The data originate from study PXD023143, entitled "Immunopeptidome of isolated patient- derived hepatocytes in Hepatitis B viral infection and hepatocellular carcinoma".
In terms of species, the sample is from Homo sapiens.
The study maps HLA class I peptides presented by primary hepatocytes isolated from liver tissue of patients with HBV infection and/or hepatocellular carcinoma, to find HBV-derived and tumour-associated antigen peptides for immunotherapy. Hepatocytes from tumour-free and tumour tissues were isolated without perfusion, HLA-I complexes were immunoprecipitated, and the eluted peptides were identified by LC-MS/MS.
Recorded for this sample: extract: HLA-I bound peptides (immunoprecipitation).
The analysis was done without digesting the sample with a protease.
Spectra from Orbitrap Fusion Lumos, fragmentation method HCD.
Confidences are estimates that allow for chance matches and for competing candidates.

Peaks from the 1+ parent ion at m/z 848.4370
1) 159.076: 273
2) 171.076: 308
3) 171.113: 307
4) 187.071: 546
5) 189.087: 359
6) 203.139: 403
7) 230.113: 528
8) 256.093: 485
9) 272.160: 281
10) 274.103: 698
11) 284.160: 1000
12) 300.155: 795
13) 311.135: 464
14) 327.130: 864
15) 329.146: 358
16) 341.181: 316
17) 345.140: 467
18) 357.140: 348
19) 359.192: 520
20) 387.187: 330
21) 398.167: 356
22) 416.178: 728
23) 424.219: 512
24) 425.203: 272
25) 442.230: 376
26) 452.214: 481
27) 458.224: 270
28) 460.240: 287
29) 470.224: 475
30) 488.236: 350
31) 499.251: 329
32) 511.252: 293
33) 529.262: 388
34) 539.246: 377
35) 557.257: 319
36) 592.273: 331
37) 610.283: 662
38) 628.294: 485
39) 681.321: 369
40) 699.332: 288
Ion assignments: {"203.139": "y2", "189.087": "b2", "359.192": "b4", "488.236": "b5", "529.262": "y6-H2O", "341.181": "b4-H2O", "470.224": "b5-H2O", "557.257": "b6-H2O", "628.294": "b7-H2O", "699.332": "b8-H2O", "460.240": "a5", "230.113": "internal-SAA", "256.093": "internal-GES-H2O", "272.160": "internal-TIG", "274.103": "internal-GES", "300.155": "internal-IGE", "345.140": "internal-GESA", "387.187": "internal-IGES"}
First choice: STIGESAAL, probability 99%
PTMs: none | Elemental formula: C35H61N9O15 | Calculated monoisotopic mass: 847.4287 Da | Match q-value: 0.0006